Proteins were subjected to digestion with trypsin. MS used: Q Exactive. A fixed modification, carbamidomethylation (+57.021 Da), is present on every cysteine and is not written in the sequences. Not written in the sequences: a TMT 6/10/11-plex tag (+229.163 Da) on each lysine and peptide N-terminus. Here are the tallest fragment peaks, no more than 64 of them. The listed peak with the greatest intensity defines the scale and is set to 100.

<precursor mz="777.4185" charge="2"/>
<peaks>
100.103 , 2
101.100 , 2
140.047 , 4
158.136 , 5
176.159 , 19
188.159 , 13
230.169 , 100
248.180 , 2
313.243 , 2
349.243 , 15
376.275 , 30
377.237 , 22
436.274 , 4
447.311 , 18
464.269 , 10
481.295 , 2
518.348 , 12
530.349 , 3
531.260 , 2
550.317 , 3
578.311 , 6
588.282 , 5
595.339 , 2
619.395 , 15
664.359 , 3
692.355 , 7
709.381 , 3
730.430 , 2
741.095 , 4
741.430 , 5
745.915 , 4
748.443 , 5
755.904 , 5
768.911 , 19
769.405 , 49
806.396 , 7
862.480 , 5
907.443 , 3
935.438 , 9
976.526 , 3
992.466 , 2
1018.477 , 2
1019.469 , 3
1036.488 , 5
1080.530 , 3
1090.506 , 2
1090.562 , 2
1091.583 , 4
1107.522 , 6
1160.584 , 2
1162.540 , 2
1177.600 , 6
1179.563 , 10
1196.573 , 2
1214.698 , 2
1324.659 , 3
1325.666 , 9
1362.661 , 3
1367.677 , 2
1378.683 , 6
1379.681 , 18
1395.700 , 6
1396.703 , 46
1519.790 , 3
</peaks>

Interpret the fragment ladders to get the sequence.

Neutral mass 1552.822 Da (precursor m/z 777.4185, 2+).

y ions read from the C-terminal end; the starting point is water plus a proton (19.018):
y1 376.275: +357.257 = K(+229.16)
y2 447.311: +71.036 = A
y3 518.348: +71.037 = A
y4 619.395: +101.047 = T
y5 748.443: +129.048 = E
y6 862.480: +114.037 = N
y7 976.526: +114.046 = N
y8 1090.562: +114.036 = N
y9 1177.600: +87.038 = S
MH+ - last y ion: 376.23 = F with the terminal +229.16

b series, N-terminal residue first, counted from a proton (1.007):
b1 377.237: +376.230 = F with the terminal +229.16
b2 464.269: +87.032 = S
b3 578.311: +114.042 = N
b4 692.355: +114.044 = N
b5 806.396: +114.041 = N
b6 935.438: +129.042 = E
b7 1036.488: +101.050 = T
b8 1107.522: +71.034 = A
How far from the last b ion to MH+ minus water? 428.30 = a gap that may be A + K(+229.16) (this step gives no order)

The peptide matched here is FSNNNETAAK; its mass is calculated as 1552.825 Da.

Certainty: 99%
Assigned peaks: 230.169 -> cleaved tag, 349.243 -> a1, 376.275 -> y1, 377.237 -> b1, 436.274 -> a2, 447.311 -> y2, 464.269 -> b2, 518.348 -> y3, 550.317 -> a3, 578.311 -> b3, 619.395 -> y4, 664.359 -> a4, 692.355 -> b4, 730.430 -> y5-H2O, 748.443 -> y5, 768.911 -> prec-NH3^2+, 806.396 -> b5, 862.480 -> y6, 907.443 -> a6, 935.438 -> b6, 976.526 -> y7, 1018.477 -> b7-H2O, 1019.469 -> b7-NH3, 1036.488 -> b7, 1090.506 -> b8-NH3, 1090.562 -> y8, 1107.522 -> b8, 1177.600 -> y9